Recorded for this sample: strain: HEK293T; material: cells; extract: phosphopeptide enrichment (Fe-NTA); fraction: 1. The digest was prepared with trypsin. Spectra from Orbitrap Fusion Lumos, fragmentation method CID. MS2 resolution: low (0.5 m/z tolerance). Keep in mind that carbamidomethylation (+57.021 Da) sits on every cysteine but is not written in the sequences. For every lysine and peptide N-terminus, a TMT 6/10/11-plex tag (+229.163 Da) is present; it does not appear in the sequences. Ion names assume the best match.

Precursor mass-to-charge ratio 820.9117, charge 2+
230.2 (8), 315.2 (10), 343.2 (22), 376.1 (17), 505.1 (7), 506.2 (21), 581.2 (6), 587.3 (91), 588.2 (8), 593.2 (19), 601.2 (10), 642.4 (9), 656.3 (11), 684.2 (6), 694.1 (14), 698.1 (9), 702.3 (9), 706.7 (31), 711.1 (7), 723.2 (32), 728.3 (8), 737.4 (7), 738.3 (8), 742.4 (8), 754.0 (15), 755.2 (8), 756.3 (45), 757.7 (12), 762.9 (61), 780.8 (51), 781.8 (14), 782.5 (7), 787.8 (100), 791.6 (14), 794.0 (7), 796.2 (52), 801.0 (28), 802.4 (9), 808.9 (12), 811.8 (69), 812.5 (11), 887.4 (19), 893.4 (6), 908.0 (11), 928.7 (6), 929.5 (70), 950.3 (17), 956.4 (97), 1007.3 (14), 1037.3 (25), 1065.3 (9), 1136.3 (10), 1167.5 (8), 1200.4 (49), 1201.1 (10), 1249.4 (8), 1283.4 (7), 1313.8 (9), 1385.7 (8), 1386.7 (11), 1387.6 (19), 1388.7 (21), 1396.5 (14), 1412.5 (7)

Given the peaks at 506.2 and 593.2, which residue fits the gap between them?
For a gap of 87.0, the match is serine (S), with residue mass 87.0.

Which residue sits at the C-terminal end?
Lysine, K.

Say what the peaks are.
315.2 = a1, 343.2 = b1, 376.1 = y1, 506.2 = b2, 587.3 = y3, 588.2 = y3 isotope, 593.2 = b3, 656.3 = y4-H3PO4, 728.3 = a4, 738.3 = b4-H2O, 756.3 = b4, 811.8 = parent-H2O++, 887.4 = b5, 950.3 = y6-H3PO4, 956.4 = b6-H3PO4, 1037.3 = y7-H3PO4, 1167.5 = b8-H3PO4, 1200.4 = y8-H3PO4

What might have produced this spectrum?
IYSYMS[+79.9663]PNK
Chance of being right: 0.99

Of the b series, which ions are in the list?
b1, b2, b3, b4 and b5.

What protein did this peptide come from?
N-lysine methyltransferase KMT5A (KMT5A, Q9NQR1), residues 95 to 103.